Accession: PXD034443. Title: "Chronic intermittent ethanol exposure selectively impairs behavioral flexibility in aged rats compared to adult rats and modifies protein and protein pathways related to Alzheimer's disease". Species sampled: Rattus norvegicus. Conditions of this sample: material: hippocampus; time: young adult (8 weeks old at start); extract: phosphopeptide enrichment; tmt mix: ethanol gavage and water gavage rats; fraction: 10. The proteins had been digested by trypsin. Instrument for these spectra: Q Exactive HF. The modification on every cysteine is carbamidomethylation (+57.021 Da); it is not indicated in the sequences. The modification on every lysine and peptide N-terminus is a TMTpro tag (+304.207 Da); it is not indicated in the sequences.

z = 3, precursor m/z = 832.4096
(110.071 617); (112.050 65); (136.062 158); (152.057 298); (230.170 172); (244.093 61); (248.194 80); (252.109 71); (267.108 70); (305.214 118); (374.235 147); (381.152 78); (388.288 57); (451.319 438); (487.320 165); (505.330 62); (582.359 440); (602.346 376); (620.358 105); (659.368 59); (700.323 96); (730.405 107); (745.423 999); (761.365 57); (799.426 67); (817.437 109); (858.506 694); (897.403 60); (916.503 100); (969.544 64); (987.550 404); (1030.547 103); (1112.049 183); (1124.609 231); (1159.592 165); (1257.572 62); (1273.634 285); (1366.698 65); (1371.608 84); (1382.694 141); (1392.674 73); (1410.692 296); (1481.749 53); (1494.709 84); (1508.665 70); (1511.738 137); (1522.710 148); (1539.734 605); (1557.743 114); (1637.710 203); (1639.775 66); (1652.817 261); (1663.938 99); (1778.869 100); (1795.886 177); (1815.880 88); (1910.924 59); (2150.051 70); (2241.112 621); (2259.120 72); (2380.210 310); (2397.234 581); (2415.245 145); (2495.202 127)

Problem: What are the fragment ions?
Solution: 110.071 (imm H); 244.093 (NE internal); 252.109 (NH internal); 267.108 (HE internal); 305.214 (intact tag); 381.152 (ENH internal); 451.319 (y1); 487.320 (b2-98); 582.359 (y2); 602.346 (b3-98); 659.368 (b4-98); 700.323 (b3); 730.405 (b5-98); 745.423 (y3); 817.437 (b6-98); 858.506 (y4); 897.403 (b6-18); 916.503 (b7-98); 969.544 (y5-18); 987.550 (y5); 1030.547 (b8-98); 1124.609 (y6); 1159.592 (b9-98); 1257.572 (b9); 1273.634 (b10-98); 1371.608 (b10); 1410.692 (b11-98); 1481.749 (y9); 1508.665 (b11); 1539.734 (b12-98); 1637.710 (b12); 1652.817 (b13-98); 1778.869 (y13-17); 1795.886 (y13); 1815.880 (b14-98); 1910.924 (y14); 2495.202 (prec)

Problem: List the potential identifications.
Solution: S[Phospho]LDGASVNENHEIYMK
How sure: high, 99%

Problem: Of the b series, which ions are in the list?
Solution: b3, b9, b10, b11 and b12.

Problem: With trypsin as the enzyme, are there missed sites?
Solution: Zero missed sites.

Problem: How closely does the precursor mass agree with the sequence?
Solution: The calculated m/z is 832.4093, so the error is +0.4 ppm.